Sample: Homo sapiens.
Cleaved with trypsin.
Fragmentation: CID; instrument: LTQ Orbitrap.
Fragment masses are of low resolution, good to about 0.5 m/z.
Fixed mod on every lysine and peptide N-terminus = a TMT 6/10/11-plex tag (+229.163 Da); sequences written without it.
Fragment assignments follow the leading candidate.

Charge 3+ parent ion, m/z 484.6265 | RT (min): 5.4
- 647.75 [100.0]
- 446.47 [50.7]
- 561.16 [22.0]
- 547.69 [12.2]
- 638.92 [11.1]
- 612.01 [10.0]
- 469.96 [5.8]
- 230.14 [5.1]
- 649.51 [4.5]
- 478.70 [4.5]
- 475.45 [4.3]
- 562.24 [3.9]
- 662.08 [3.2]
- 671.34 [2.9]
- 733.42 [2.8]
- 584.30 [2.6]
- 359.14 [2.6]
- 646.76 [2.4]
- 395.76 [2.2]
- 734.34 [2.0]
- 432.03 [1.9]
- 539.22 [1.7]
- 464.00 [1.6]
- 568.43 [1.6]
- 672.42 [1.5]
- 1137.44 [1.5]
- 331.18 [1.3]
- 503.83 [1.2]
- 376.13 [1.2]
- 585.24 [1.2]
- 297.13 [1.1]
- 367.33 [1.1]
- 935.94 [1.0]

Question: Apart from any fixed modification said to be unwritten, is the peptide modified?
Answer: No modifications to list.

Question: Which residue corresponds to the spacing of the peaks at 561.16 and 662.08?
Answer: They sit 100.92 apart, and that matches threonine (T) (residue mass 101.05).

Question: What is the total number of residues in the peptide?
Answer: Length: 7 residues.

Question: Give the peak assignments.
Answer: 733.42 y2, 395.76 y3++, 446.47 y4++, 547.69 y6++, 561.16 b3, 662.08 b4, 478.70 p-H2O+++, 562.24 b3 13C

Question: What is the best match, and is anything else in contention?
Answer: ESDTGKK - firm, 99%

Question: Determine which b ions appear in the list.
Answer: b3 and b4.

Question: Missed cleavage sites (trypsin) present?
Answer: The enzyme failed to cut after K6, giving a count of 1.

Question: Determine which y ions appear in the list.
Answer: y2, y3, y4 and y6.

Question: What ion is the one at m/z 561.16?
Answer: That peak, m/z 561.16, is b3: the first 3 residues (ESD), charge 1+.